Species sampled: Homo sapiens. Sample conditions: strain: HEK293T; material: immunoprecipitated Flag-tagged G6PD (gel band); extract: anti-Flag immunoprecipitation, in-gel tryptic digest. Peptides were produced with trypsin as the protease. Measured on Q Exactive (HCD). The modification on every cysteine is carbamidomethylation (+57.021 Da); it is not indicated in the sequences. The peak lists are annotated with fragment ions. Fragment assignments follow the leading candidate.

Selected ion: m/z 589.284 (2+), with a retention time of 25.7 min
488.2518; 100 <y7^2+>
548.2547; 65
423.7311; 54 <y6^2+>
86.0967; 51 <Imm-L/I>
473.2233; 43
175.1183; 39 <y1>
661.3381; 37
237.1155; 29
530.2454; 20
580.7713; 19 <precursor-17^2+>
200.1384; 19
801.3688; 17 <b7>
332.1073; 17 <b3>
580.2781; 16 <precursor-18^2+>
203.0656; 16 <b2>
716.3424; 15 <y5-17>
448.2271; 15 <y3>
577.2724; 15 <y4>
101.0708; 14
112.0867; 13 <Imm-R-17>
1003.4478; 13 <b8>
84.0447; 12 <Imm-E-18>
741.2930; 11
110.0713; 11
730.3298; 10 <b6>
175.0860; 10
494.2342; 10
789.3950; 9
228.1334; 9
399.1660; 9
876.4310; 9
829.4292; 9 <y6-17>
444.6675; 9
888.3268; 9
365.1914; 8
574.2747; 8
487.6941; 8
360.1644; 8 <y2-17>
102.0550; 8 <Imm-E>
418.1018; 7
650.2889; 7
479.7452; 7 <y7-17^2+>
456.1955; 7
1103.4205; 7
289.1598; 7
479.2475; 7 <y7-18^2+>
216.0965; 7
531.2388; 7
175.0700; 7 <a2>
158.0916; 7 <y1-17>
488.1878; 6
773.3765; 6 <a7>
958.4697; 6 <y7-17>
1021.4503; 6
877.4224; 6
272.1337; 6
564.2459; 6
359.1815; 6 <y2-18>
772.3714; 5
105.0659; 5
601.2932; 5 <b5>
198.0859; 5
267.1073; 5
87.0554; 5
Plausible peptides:
1. SDELREAW(+15.99)R (0.90)
Chemical formula: C49H76N16O18
Theoretical neutral mass: 1176.5524 Da
Bond coverage: 6 of 8
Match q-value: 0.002
From protein: Glucose-6-phosphate 1-dehydrogenase (G6PD, P11413)
Precursor neutral mass: 1176.553 Da
Order taken from the database: S1-D2, L4-R5